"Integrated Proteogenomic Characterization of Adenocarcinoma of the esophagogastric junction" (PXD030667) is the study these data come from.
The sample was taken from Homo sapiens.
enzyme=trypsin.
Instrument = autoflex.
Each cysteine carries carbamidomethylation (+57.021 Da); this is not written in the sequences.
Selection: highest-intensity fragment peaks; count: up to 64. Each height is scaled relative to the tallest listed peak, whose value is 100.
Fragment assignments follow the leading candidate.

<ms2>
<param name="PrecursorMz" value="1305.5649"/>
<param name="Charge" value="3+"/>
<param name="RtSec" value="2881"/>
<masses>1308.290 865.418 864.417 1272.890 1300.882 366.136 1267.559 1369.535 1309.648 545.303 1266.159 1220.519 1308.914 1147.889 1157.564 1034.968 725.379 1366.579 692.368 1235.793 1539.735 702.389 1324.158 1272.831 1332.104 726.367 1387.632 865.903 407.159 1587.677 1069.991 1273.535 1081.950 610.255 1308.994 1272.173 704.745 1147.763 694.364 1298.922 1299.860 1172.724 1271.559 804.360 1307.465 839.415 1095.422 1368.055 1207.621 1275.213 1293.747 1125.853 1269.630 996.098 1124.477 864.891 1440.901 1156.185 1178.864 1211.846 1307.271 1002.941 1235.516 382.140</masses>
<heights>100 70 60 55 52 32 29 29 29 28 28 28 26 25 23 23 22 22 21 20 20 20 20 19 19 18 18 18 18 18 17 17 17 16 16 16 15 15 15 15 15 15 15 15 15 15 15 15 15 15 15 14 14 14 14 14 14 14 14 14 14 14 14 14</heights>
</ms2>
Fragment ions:
| m/z | ion |
|---|---|
| 545.303 | y_6 |
| 692.368 | y_7 +F |
| 864.417 | y_9 +GD |
| 1368.055 | y_29^2 |
| 725.379 | b_6 |
| 1034.968 | b_20^2 |
| 1272.890 | parent-98^3 |
| 1299.860 | parent-17^3 |
Assignment: WPDVARPPFNPHGGAEPGADS[+79.9663]AEGDVGDGDGDFGAGVNK (confidence 0.60)